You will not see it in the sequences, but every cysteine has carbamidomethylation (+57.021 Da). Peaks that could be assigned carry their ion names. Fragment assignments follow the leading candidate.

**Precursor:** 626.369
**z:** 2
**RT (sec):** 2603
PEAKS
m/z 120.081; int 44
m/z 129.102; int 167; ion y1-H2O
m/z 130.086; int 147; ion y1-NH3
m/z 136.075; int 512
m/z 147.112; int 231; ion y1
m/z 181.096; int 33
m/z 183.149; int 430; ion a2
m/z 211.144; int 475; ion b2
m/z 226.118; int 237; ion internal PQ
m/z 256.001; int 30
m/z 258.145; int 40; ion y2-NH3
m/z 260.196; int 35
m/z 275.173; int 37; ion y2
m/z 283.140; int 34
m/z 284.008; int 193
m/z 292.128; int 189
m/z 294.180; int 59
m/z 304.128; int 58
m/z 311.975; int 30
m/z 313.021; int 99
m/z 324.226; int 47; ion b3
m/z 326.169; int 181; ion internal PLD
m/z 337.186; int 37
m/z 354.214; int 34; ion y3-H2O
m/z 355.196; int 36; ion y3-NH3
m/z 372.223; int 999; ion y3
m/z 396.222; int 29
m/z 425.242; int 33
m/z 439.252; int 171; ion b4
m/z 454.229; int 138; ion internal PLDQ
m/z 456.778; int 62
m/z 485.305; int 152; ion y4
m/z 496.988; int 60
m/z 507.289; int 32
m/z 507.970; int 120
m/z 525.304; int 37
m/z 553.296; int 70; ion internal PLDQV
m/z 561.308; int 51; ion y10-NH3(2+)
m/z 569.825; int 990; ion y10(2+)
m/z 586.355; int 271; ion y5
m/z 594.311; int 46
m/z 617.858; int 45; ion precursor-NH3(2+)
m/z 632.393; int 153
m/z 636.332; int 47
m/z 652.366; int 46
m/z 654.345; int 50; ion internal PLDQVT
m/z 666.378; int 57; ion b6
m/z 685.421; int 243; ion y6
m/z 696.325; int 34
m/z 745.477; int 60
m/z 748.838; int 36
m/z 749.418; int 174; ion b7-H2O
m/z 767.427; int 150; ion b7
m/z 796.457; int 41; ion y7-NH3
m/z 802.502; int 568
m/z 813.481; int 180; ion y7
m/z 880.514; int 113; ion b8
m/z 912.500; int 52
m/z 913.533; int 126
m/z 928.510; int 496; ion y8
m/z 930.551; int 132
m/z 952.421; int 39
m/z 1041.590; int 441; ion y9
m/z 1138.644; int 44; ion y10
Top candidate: LPLDQVTLPQK (0.99)
Molecular formula: C57H98N14O17
Calculated mass: 1250.7234 Da
Matched intensity: 69%
Backbone bonds with an ion: 10 of 10
Source protein: Arylsulfatase I (ARSI, Q5FYB1)
Organism: Homo sapiens
Stretches of unproven order: none

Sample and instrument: This one is from Homo sapiens. The method of fragmentation was HCD.